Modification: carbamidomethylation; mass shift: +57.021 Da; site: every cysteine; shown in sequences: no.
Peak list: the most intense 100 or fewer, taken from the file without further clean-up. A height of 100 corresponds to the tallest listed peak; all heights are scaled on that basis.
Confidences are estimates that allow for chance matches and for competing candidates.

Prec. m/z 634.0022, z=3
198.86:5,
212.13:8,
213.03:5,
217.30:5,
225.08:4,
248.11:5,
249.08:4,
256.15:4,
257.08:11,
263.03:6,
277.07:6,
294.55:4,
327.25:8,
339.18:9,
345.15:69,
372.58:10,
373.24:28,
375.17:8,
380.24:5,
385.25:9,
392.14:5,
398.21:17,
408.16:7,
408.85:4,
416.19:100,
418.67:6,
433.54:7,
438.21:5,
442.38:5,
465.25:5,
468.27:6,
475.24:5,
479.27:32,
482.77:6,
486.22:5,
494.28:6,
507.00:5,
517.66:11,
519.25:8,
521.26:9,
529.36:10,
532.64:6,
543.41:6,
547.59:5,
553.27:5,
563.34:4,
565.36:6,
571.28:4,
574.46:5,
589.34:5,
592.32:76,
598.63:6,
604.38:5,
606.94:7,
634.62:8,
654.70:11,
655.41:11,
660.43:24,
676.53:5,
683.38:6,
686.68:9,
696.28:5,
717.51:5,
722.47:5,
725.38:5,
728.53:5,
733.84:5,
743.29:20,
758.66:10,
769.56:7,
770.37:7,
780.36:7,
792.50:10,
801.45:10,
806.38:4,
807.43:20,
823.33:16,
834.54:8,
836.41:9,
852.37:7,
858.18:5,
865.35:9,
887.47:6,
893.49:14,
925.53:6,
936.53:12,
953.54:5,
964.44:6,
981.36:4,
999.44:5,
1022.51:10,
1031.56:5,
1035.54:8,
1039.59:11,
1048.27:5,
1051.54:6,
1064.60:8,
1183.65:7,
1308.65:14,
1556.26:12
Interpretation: HAGNVLPFQEFMIAPTK
Confidence: confident
Modifications: none
Chemical formula: C88H134N22O23S
Error: +7.1 ppm
Neutral mass: 1898.985 Da
Residues whose order the peaks leave open: H1-N4, P7-F8, P15-K17
What each peak is: y3-H2O 327.25, y3 345.15, b4 380.24, y4-H2O 398.21, y4 416.19, b5 479.27, b9++ 482.77, y5 529.36, b6 592.32, y11++ 654.70, y6 660.43, b12++ 686.68, b13++ 743.29, y7 807.43, b8 836.41, y8 936.53, b9 964.44, y9 1064.60, y11 1308.65

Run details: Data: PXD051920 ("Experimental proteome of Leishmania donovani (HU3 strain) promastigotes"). Organism of origin: Leishmania donovani. The sample: strain: HU3; material: promastigote cells; time: mid-logarithmic growth phase; medium: RPMI with 10% fetal bovine serum and hemin. The proteins had been digested by trypsin. Acquisition instrument: LTQ Orbitrap Velos. Expect fragment mass errors of up to 0.5 m/z.